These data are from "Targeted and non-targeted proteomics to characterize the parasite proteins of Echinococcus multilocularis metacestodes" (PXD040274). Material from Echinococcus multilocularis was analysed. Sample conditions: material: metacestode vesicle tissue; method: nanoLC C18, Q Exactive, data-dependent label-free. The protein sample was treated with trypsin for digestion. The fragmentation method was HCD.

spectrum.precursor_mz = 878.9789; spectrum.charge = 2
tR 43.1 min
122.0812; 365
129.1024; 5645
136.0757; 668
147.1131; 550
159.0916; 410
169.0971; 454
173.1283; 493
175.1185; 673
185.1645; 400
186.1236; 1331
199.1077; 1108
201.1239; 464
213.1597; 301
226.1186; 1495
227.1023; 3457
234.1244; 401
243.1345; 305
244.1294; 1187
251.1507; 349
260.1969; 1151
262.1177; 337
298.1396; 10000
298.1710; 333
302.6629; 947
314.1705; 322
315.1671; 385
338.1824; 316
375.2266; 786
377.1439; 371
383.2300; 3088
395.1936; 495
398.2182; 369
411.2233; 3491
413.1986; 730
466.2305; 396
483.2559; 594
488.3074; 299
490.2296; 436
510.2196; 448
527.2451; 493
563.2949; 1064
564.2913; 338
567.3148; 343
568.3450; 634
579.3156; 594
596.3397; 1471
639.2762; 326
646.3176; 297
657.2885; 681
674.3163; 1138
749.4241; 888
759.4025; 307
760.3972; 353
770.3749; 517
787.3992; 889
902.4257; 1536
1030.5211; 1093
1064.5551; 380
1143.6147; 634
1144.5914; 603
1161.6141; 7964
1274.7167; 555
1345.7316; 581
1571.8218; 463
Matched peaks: 169.0971: b(2)-NH3 | 186.1236: b(2) | 260.1969: y(2) | 298.1396: int PEA | 314.1705: int EAI | 375.2266: y(3) | 377.1439: int DNF | 395.1936: b(4)-NH3 | 411.2233: int PEAI | 466.2305: b(5)-NH3 | 483.2559: b(5) | 488.3074: y(4) | 490.2296: int LDNF | 527.2451: int PSLDN | 568.3450: a(6) | 579.3156: b(6)-NH3 | 596.3397: b(6) | 674.3163: int PSLDNF | 749.4241: y(6) | 1064.5551: y(9) | 1143.6147: y(10)-H2O | 1144.5914: y(10)-NH3 | 1161.6141: y(10) | 1345.7316: y(12) | 1571.8218: y(14)
Best hit: GKPEAIPSLDNFIDKL
Est. probability: 98%
Calculated mass: 1755.9407 Da
Explained intensity: 52%
Cleavages seen: 9 of 15
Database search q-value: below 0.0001
Protein match: Elongation factor 2 (EmuJ_000865300, A0A068Y960)
Position in protein: 835-850
Protein's organism: Echinococcus multilocularis
Precursor neutral mass: 1755.943 Da